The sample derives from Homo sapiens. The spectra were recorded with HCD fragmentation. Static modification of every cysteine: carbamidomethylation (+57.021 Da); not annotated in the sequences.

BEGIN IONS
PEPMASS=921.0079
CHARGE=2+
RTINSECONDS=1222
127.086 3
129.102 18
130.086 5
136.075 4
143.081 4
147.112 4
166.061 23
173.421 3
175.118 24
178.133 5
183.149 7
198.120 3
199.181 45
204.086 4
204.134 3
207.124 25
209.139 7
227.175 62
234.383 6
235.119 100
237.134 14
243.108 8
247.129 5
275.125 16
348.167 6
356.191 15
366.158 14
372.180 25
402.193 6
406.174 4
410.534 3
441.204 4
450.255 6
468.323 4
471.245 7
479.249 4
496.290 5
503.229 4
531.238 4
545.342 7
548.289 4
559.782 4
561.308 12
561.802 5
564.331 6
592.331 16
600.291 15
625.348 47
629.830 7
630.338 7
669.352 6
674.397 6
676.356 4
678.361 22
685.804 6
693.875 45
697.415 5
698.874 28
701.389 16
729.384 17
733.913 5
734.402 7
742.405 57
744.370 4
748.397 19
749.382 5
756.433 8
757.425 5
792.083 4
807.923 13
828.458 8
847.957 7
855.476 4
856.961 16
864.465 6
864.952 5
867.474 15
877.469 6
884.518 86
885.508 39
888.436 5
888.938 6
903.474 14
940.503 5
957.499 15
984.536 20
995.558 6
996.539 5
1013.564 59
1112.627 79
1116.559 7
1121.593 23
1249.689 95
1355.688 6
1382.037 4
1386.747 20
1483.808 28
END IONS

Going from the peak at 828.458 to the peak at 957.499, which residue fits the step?
Gap: 129.041 | Match: glutamate (E) | Residue mass: 129.043

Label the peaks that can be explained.
y1 at 147.112, y4 at 545.342, y7 at 884.518, y8 at 1013.564, y9 at 1112.627, y10 at 1249.689, y10^2 at 625.348, y11 at 1386.747, y11^2 at 693.875, y12 at 1483.808, y12^2 at 742.405, y13^2 at 807.923, y14^2 at 864.465, b2 at 227.175, b5 at 592.331, b6 at 729.384, b7 at 828.458, b8 at 957.499, b8^2 at 479.249, b14^2 at 847.957, y1-H2O at 129.102, y1-NH3 at 130.086, y8-H2O at 995.558, y8-NH3 at 996.539, a2 at 199.181, a5 at 564.331, a6 at 701.389, internal PH-CO at 207.124, internal HV-CO at 209.139, internal PH at 235.119, internal HV at 237.134, internal HH-CO at 247.129, internal HH at 275.125, internal MPH at 366.158, internal PHH at 372.180, internal PHHV at 471.245, internal PLER at 496.290, internal PHHVE at 600.291

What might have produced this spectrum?
ILMPHHVEPLERLEK
Est. probability: 99%